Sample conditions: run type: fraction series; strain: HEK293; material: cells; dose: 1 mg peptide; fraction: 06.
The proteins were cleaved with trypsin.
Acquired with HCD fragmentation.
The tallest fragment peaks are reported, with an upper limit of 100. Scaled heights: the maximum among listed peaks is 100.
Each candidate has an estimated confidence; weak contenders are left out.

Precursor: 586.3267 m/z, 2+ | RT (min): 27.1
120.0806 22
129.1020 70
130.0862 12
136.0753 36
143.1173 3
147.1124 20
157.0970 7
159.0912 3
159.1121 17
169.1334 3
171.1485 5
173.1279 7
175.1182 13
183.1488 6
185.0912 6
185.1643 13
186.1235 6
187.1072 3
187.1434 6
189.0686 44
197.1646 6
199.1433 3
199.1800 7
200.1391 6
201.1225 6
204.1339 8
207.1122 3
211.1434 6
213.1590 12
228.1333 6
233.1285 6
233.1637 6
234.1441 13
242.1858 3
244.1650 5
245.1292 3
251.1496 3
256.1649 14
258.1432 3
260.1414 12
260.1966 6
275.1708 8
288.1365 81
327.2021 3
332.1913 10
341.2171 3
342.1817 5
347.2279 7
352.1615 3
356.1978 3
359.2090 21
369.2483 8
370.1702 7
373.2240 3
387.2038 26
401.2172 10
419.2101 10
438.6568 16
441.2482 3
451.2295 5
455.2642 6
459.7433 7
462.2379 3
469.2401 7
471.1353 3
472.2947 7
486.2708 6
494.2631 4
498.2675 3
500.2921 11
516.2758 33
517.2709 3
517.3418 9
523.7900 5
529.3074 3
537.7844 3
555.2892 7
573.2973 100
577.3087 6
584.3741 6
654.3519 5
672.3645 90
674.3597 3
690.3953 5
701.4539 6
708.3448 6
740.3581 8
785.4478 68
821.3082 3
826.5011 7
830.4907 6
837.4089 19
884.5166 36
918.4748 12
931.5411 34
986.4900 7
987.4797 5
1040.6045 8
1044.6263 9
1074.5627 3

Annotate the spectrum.
129.1020 is y1-H2O, 130.0862 is y1-NH3, 147.1124 is y1, 157.0970 is int GV, 171.1485 is int VV-CO, 185.0912 is int PS, 185.1643 is int VI-CO, 186.1235 is y2-H2O, 187.1072 is y2-NH3, 189.0686 is b2, 199.1433 is int VV, 204.1339 is y2, 213.1590 is int VI, 256.1649 is int GVV, 258.1432 is y3-NH3, 260.1414 is a3, 275.1708 is y3, 288.1365 is b3, 332.1913 is y4, 359.2090 is a4, 369.2483 is int GVVI, 370.1702 is int PSGAG, 387.2038 is b4, 401.2172 is y5-H2O, 472.2947 is a5, 498.2675 is y6-H2O, 500.2921 is b5, 516.2758 is y6, 555.2892 is y7-H2O, 573.2973 is y7, 654.3519 is y8-H2O, 672.3645 is y8, 785.4478 is y9, 884.5166 is y10, 1040.6045 is y12

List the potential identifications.
MGVVIVGPSGAGK (confidence 99%)

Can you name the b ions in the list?
b2, b3, b4 and b5.

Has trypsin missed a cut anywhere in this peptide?
The peptide contains none.

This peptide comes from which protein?
Cytoplasmic dynein 2 heavy chain 1 (DYNC2H1, Q8NCM8), residues 1973 to 1985.

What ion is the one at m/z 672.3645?
Identity of m/z 672.3645: y8 - the last 8 residues (VGPSGAGK), charge 1+.